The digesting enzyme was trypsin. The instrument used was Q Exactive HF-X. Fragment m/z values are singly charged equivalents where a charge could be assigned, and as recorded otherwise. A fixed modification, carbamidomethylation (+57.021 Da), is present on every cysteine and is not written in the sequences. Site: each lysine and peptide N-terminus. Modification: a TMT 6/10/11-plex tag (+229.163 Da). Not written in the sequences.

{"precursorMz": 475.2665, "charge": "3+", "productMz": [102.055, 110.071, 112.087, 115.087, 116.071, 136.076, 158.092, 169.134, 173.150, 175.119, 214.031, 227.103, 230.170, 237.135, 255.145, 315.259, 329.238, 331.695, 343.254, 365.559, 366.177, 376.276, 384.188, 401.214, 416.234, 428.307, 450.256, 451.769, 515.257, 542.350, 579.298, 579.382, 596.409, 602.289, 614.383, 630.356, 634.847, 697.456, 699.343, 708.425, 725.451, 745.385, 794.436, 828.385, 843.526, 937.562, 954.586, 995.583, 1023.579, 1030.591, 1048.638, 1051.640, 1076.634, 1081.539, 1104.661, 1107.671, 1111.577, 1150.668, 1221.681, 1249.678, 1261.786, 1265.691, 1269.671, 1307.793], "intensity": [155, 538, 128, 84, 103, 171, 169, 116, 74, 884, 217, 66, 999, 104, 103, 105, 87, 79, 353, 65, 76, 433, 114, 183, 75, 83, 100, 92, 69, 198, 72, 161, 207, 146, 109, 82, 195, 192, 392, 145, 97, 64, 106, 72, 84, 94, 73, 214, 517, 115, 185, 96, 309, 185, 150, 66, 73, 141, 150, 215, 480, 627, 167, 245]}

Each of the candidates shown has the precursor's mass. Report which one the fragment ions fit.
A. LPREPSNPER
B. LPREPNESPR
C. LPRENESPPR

Answer: A (LPREPSNPER). How many b and y ions does each candidate match? 12 for A, 9 for B and 8 for C.

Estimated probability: 99%
Ions assigned: y1+ = 175.119; y3+ = 401.214; y4+ = 515.257; y5+ = 602.289; y6+ = 699.343; y7+ = 828.385; y9+ = 1081.539; b1+ = 343.254; b3+ = 596.409; b4+ = 725.451; b7+ = 1023.579; b9+ = 1249.678; y1-NH3+ = 158.092; y3-NH3+ = 384.188; b3-NH3+ = 579.382; b4-NH3+ = 708.425; a1+ = 315.259; a4+ = 697.456; a7+ = 995.583; a9+ = 1221.681; imm(E) = 102.055; imm(R-NH3) = 112.087; whole tag = 230.170